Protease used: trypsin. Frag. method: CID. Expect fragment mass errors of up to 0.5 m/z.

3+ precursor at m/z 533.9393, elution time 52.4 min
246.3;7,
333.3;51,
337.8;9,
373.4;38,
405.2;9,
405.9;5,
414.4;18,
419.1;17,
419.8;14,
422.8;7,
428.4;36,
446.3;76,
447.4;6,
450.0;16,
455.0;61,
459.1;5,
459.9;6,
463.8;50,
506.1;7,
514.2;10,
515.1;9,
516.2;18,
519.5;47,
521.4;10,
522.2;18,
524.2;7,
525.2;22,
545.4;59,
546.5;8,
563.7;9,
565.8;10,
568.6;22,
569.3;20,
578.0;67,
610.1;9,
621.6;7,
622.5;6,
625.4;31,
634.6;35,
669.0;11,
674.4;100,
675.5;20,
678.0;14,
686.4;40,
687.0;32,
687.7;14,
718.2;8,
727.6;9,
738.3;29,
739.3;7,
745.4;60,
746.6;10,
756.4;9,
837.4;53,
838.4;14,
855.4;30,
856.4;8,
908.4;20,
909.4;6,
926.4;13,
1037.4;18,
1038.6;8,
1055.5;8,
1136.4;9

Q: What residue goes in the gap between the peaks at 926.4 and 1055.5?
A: Spacing 129.1 -> glutamate (E), residue mass 129.0.

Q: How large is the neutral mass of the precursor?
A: From (m/z − 1.00728) × 3 we get 1598.796 Da.

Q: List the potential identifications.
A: ENHPYDVAEVISVK
Match confidence: 0.99

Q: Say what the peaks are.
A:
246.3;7 [y(2)],
333.3;51 [y(3)],
337.8;9 [y(6)++],
373.4;38 [y(7)++],
405.2;9 [?],
405.9;5 [?],
414.4;18 [?],
419.1;17 [?],
419.8;14 [?],
422.8;7 [y(8)++],
428.4;36 [b(7)++],
446.3;76 [y(4)],
447.4;6 [y(4) iso1],
450.0;16 [?],
455.0;61 [b(8)-H2O++],
459.1;5 [?],
459.9;6 [?],
463.8;50 [b(8)++],
506.1;7 [?],
514.2;10 [?],
515.1;9 [?],
516.2;18 [?],
519.5;47 [b(9)-H2O++],
521.4;10 [?],
522.2;18 [?],
524.2;7 [?],
525.2;22 [?],
545.4;59 [y(5)],
546.5;8 [y(5) iso1],
563.7;9 [?],
565.8;10 [?],
568.6;22 [?],
569.3;20 [?],
578.0;67 [b(10)++],
610.1;9 [?],
621.6;7 [?],
622.5;6 [?],
625.4;31 [b(11)-H2O++],
634.6;35 [b(11)++],
669.0;11 [b(12)-H2O++],
674.4;100 [y(6)],
675.5;20 [y(6) iso1],
678.0;14 [b(12)++],
686.4;40 [?],
687.0;32 [?],
687.7;14 [?],
718.2;8 [?],
727.6;9 [b(13)++],
738.3;29 [b(6)-H2O],
739.3;7 [?],
745.4;60 [y(7)],
746.6;10 [y(7) iso1],
756.4;9 [b(6)],
837.4;53 [b(7)-H2O],
838.4;14 [b(7)-H2O iso1],
855.4;30 [b(7)],
856.4;8 [b(7) iso1],
908.4;20 [b(8)-H2O],
909.4;6 [?],
926.4;13 [b(8)],
1037.4;18 [?],
1038.6;8 [?],
1055.5;8 [b(9)],
1136.4;9 [?]

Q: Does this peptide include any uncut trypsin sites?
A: Missed sites: 0.

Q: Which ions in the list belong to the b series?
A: b6, b7, b8, b9, b10, b11, b12 and b13.

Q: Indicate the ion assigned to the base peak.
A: m/z 674.4 corresponds to y(6), i.e. the last 6 residues (EVISVK), charge 1+.